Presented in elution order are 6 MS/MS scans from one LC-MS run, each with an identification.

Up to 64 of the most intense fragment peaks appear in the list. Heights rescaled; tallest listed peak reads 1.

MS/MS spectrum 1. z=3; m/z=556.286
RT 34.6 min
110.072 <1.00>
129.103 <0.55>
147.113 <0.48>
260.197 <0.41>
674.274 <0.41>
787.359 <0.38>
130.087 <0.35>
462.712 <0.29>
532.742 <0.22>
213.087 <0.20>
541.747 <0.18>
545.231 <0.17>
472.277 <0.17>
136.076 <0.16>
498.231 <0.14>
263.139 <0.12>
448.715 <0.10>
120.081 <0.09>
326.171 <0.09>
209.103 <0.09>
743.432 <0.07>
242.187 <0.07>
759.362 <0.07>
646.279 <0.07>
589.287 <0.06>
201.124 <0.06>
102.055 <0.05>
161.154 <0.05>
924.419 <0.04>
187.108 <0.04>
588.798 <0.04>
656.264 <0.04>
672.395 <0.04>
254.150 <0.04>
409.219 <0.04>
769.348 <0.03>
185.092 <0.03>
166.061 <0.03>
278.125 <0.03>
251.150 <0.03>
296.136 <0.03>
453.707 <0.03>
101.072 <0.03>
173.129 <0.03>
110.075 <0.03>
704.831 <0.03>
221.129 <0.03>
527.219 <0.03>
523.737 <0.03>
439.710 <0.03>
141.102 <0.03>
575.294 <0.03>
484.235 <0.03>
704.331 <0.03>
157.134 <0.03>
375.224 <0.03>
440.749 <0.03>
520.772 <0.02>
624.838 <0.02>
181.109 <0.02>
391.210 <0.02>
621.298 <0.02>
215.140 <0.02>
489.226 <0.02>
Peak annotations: y1+ at 147.113, y2+ at 260.197, y3+ at 375.224, y4+ at 472.277, y6+ at 672.395, y7+ at 743.432, y8++ at 440.749, b5+ at 545.231, b6+ at 674.274, b7+ at 787.359, b8+ at 924.419, b8++ at 462.712, b9++ at 498.231, b10++ at 541.747, b13++ at 704.331, y1-H2O+ at 129.103, y1-NH3+ at 130.087, y2-H2O+ at 242.187, b5-H2O+ at 527.219, b6-H2O+ at 656.264, b7-H2O+ at 769.348, b8-H2O++ at 453.707, b9-H2O++ at 489.226, b10-H2O++ at 532.742, b11-H2O++ at 589.287, a1+ at 102.055, a6+ at 646.279, a7+ at 759.362, int SL-CO at 173.129, int HA-CO at 181.109, int PD-CO at 185.092, int SL at 201.124, int HA at 209.103, int PD at 213.087, int IH at 251.150, int HAS-H2O at 278.125, int HAS at 296.136, int LPD at 326.171, int IHAS at 409.219, H immonium at 110.072, b13++ 13C at 704.831
Match: EGRSDEIHASLPDLK, high
Matched intensity: 86%

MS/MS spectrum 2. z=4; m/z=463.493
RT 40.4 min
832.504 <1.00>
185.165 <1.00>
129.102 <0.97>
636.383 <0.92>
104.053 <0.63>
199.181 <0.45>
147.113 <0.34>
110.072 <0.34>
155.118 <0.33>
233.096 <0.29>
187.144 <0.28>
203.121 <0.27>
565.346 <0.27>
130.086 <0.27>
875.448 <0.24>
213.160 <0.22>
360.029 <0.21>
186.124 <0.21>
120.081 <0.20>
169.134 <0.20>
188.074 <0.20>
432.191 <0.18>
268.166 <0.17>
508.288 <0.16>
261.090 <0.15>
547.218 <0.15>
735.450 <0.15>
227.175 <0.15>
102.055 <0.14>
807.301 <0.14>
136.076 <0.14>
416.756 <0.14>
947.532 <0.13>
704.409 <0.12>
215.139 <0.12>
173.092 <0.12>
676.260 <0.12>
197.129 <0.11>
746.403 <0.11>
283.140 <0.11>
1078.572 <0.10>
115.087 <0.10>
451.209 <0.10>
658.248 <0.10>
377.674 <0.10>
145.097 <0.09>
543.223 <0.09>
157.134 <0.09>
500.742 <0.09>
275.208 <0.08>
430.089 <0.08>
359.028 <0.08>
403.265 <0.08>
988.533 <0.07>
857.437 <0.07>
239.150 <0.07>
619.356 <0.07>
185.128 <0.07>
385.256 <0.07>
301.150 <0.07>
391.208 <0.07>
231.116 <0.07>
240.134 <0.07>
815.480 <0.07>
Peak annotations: y1+ at 147.113, y4+ at 565.346, y5+ at 636.383, y6+ at 735.450, y7+ at 832.504, y7++ at 416.756, y8+ at 947.532, y9+ at 1078.572, b2+ at 213.160, y1-H2O+ at 129.102, y1-NH3+ at 130.086, y3-NH3+ at 385.256, y5-NH3+ at 619.356, y7-NH3+ at 815.480, a2+ at 185.165, int PV-CO at 169.134, int GK at 186.124, int PV at 197.129, int VM-CO at 203.121, int VM at 231.116, int ME-CO at 233.096, int ME at 261.090, int PVA at 268.166, int DGK at 301.150, int AYR at 391.208, int DGKM at 432.191, E immonium at 102.055, M immonium at 104.053, Y immonium at 136.076
Match: LVMEDGKMDPVAYRVK, high
Matched intensity: 63%

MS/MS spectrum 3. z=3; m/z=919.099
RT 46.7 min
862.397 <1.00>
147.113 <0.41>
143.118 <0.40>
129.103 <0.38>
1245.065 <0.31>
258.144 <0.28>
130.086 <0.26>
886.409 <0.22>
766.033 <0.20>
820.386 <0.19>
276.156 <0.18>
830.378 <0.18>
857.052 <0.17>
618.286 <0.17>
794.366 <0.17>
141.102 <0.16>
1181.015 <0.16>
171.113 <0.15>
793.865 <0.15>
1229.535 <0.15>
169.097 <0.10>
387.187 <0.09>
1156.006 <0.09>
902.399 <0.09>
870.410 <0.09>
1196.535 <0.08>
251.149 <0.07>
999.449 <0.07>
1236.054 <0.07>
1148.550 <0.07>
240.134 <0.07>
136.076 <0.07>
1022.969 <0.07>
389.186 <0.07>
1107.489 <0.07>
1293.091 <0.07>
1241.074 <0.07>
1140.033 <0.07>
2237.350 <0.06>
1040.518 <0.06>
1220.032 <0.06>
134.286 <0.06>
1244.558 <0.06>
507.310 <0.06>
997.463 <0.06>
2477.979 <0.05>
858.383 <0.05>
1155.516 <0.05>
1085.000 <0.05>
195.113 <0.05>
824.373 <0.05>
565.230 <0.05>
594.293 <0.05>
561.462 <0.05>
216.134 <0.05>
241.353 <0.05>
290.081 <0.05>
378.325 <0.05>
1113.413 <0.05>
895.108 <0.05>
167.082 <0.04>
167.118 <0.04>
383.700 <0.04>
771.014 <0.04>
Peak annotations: y1+ at 147.113, y2+ at 276.156, y4+ at 565.230, y12++ at 793.865, y13++ at 858.383, y20++ at 1244.558, y21++ at 1293.091, y21+++ at 862.397, b2+ at 171.113, b10+ at 1040.518, y1-H2O+ at 129.103, y1-NH3+ at 130.086, y2-H2O+ at 258.144, y3-H2O+ at 387.187, y20-NH3++ at 1236.054, a2+ at 143.118, Y immonium at 136.076, y12++ 13C at 794.366
Match: VAPPAFEGRDEPYTRQFTQC(cam)EEK, fairly high
Matched intensity: 49%

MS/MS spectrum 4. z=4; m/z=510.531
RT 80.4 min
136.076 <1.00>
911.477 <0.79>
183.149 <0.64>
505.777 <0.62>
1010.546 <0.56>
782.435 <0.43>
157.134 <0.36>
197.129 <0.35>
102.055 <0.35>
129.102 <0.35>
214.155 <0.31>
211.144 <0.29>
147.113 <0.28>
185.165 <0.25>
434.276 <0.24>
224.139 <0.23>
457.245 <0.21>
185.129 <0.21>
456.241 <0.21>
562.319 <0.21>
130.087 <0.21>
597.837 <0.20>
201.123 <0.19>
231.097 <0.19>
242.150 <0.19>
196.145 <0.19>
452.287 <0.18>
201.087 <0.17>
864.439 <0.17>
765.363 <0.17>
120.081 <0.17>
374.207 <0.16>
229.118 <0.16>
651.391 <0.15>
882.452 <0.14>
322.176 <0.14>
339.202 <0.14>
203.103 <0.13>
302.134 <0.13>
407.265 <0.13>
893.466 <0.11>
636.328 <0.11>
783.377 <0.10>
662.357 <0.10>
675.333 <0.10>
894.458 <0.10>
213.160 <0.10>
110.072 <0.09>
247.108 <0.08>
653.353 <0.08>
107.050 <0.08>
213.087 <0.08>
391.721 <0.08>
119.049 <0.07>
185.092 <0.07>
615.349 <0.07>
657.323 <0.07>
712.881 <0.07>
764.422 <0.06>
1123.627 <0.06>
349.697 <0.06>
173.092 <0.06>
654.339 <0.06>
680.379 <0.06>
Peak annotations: y1+ at 147.113, y5+ at 651.391, y6+ at 782.435, y6++ at 391.721, y7+ at 911.477, y7++ at 456.241, y8+ at 1010.546, y8++ at 505.777, y9+ at 1123.627, y9++ at 562.319, y10++ at 597.837, y11++ at 662.357, y12++ at 712.881, b2+ at 242.150, b3+ at 339.202, b4+ at 452.287, b5+ at 615.349, y1-H2O+ at 129.102, y1-NH3+ at 130.087, y7-H2O+ at 893.466, y7-NH3+ at 894.458, y11-H2O++ at 653.353, b2-H2O+ at 224.139, b3-NH3+ at 322.176, b4-H2O+ at 434.276, a2+ at 214.155, int AI-CO at 157.134, int EA-CO at 173.092, int LP-CO at 183.149, int AI at 185.129, int IV-CO at 185.165, int EA at 201.087, int VE-CO at 201.123, int TE-CO at 203.103, int LP at 211.144, int TE-H2O at 213.087, int IV at 213.160, int VE at 229.118, int TE at 231.097, int TEA at 302.134, int PIY at 374.207, int PIYTEA at 675.333, E immonium at 102.055, Y immonium at 136.076
Match: QLPIYTEAIVEMYRGKK, high
Matched intensity: 81%

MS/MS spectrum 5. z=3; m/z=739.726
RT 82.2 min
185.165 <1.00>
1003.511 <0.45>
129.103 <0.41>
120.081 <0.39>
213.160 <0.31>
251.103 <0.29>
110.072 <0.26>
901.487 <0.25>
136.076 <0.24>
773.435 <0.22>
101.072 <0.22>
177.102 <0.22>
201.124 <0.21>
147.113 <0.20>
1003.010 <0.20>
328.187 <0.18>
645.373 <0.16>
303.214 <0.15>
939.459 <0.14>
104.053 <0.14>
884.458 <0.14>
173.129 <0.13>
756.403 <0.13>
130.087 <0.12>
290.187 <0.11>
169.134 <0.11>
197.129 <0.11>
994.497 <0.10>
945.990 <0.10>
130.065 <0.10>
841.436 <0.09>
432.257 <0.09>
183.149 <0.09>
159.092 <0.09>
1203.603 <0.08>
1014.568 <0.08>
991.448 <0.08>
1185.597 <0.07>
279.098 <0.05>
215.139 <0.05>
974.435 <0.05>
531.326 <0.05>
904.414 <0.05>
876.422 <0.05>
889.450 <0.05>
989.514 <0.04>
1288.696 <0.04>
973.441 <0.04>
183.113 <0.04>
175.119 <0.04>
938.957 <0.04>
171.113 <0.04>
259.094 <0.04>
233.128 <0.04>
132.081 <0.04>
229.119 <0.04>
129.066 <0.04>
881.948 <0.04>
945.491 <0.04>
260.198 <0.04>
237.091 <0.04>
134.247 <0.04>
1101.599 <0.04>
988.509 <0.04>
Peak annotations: y1+ at 147.113, y2+ at 303.214, y3+ at 432.257, y4+ at 531.326, y5+ at 645.373, y6+ at 773.435, y7+ at 901.487, y8+ at 1014.568, y9+ at 1101.599, y15++ at 945.491, y16++ at 1003.010, b2+ at 213.160, b3+ at 328.187, b7+ at 841.436, b8+ at 988.509, b10+ at 1203.603, y1-H2O+ at 129.103, y1-NH3+ at 130.087, y6-NH3+ at 756.403, y7-NH3+ at 884.458, y16-NH3++ at 994.497, b10-H2O+ at 1185.597, a2+ at 185.165, int SL-CO at 173.129, int SL-H2O at 183.113, int SL at 201.124, int DL at 229.119, Q immonium at 101.072, F immonium at 120.081, y16++ 13C at 1003.511
Match: LVDLERDFQSLQQNVERK, high
Matched intensity: 66%

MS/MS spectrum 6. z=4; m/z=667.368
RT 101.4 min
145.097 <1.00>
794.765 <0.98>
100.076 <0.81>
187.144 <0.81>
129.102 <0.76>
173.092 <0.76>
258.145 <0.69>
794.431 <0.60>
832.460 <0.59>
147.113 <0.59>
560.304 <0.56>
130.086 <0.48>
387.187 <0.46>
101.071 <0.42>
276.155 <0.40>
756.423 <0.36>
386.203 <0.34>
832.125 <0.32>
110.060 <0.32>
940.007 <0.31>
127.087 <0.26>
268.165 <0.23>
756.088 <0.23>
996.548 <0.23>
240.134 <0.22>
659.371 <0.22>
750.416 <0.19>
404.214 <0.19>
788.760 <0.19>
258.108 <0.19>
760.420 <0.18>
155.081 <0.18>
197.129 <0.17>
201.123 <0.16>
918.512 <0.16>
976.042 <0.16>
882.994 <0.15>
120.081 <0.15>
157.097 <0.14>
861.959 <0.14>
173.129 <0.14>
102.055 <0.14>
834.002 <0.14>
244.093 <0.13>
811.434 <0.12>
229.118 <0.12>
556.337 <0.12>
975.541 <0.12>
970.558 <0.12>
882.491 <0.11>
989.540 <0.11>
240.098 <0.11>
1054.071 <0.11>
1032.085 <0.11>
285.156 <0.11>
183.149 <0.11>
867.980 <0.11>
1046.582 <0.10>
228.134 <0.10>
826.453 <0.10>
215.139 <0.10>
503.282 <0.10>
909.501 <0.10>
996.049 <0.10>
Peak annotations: y1+ at 147.113, y2+ at 276.155, y3+ at 404.214, y4+ at 503.282, y5+ at 560.304, y6+ at 659.371, y7+ at 760.420, y9+ at 970.558, y15++ at 834.002, y15+++ at 556.337, y20+++ at 756.088, y21+++ at 794.431, y22+++ at 832.125, b2+ at 173.092, b19++ at 1054.071, y1-H2O+ at 129.102, y1-NH3+ at 130.086, y2-H2O+ at 258.145, y3-H2O+ at 386.203, y3-NH3+ at 387.187, y16-NH3++ at 882.994, b2-H2O+ at 155.081, b3-H2O+ at 268.165, a2+ at 145.097, int VG at 157.097, int SL-CO at 173.129, int TI-CO at 187.144, int TI-H2O at 197.129, int SL at 201.123, int TI at 215.139, int NL at 228.134, int ID at 229.118, int QE-H2O at 240.098, int DQ at 244.093, int QE at 258.108, int GVQ at 285.156, Q immonium at 101.071, E immonium at 102.055, y20+++ 13C at 756.423, y21+++ 13C at 794.765, y22+++ 13C at 832.460
Match: ATIDQNLEDLRRSLAPLTVGVQEK, high
Matched intensity: 76%

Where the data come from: Organism: Mus musculus. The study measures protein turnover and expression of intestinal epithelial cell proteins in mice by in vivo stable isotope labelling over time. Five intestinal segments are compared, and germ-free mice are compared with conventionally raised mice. Recorded for this sample: fraction: SAX fraction pH 3. Proteolysis was carried out with trypsin. Dissociation method: HCD.